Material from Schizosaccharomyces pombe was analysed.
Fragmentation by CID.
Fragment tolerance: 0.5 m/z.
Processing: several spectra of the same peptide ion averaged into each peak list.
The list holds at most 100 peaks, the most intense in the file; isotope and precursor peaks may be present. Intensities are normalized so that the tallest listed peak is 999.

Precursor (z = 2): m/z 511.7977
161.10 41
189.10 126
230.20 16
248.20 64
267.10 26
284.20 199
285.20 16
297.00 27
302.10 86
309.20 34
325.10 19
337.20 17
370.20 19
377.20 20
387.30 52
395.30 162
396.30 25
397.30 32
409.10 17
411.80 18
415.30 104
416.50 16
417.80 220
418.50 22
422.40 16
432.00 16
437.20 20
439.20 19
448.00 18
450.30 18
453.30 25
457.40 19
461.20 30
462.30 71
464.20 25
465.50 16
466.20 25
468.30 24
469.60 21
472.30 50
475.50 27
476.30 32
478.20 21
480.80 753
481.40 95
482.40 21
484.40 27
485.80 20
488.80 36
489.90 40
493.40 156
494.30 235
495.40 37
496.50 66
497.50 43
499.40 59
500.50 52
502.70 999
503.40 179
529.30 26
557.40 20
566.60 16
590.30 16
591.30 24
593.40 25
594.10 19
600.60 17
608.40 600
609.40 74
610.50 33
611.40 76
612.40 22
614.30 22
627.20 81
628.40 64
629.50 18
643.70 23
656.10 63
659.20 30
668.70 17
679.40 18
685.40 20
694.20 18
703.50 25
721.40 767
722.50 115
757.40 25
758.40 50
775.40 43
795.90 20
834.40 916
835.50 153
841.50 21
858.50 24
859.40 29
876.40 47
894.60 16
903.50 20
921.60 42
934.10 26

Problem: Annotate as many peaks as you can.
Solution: 248.20 is y2, 395.30 is y3, 494.30 is y4, 608.40 is y5, 721.40 is y6, 834.40 is y7, 417.80 is y7(2+), 921.60 is y8, 189.10 is b2, 302.10 is b3, 415.30 is b4, 529.30 is b5, 628.40 is b6, 775.40 is b7, 377.20 is y3-H2O, 476.30 is y4-H2O, 591.30 is y5-NH3, 703.50 is y6-H2O, 284.20 is b3-H2O, 397.30 is b4-H2O, 611.40 is b6-NH3, 757.40 is b7-H2O, 758.40 is b7-NH3, 858.50 is b8-H2O, 859.40 is b8-NH3, 161.10 is a2, 387.30 is a4, 502.70 is prec-H2O(2+), 396.30 is y3 isotope, 495.40 is y4 isotope, 609.40 is y5 isotope, 612.40 is b6-NH3 isotope, 629.50 is b6 isotope, 722.50 is y6 isotope, 835.50 is y7 isotope

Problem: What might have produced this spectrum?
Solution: TSLLNVFTK (99%)